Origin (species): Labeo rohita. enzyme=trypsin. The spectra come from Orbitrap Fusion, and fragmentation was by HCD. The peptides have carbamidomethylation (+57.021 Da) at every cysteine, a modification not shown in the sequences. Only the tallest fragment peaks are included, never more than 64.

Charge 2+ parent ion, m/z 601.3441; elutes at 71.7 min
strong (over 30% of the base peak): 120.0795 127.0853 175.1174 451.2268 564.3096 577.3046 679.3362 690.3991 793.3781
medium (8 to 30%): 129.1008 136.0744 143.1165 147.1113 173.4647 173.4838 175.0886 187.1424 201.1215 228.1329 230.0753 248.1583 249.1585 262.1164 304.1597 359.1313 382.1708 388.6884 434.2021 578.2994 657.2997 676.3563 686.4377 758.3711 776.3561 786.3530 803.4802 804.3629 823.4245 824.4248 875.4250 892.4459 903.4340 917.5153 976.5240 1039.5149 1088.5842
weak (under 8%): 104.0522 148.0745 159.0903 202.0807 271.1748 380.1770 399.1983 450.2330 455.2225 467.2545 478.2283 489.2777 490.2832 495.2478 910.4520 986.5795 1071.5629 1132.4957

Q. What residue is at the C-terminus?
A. It is lysine (K).

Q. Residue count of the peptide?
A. The peptide is 11 residues long.

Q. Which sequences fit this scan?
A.
#1 LGNNLLSELTK (confidence 99%)

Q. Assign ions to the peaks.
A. 129.10: y1-H2O | 143.12: a2 | 147.11: y1 | 248.16: y2 | 382.17: b4-NH3 | 399.20: b4 | 490.28: y4 | 495.25: b5-NH3 | 690.40: y6 | 803.48: y7 | 823.42: b8-H2O | 824.42: b8-H2O 13C | 917.52: y8 | 1071.56: y10-NH3 | 1088.58: y10

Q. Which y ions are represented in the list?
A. y1, y2, y4, y6, y7, y8 and y10.

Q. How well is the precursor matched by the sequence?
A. The calculated m/z equals 601.3430; accordingly, the error equals +1.9 ppm.

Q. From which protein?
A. Villin-1 (ROHU_036546, A0A498N8P2), residues 74 to 84 (shared; other genes: 1).

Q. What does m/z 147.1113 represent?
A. m/z 147.1113 is identified as y1, representing the last residue (K), charge 1+.